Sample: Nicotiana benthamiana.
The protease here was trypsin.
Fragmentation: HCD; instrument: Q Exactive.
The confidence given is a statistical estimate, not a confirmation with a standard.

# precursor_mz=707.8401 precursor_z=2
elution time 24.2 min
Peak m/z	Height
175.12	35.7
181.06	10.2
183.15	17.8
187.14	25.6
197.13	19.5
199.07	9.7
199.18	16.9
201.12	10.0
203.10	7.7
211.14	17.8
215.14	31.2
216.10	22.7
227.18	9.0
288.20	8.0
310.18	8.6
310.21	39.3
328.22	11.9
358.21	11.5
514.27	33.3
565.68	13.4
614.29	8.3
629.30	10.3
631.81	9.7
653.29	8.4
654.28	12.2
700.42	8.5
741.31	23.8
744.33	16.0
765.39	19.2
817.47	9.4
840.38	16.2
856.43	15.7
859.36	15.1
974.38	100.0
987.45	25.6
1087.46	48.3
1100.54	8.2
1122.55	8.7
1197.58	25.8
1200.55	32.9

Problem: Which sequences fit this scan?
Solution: ITLIDDDDGPGGAR
Match probability: 90%

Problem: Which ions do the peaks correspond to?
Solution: [(175.12, "y1 +R"), (514.27, "y6"), (629.30, "y7 +D"), (744.33, "y8 +D"), (859.36, "y9 +D"), (974.38, "y10 +D"), (1087.46, "y11 +I"), (1200.55, "y12 +L"), (215.14, "b2 +IT"), (328.22, "b3 +L"), (197.13, "b2-H2O"), (310.21, "b3-H2O"), (187.14, "a2"), (199.18, "internal LI-CO"), (227.18, "internal LI")]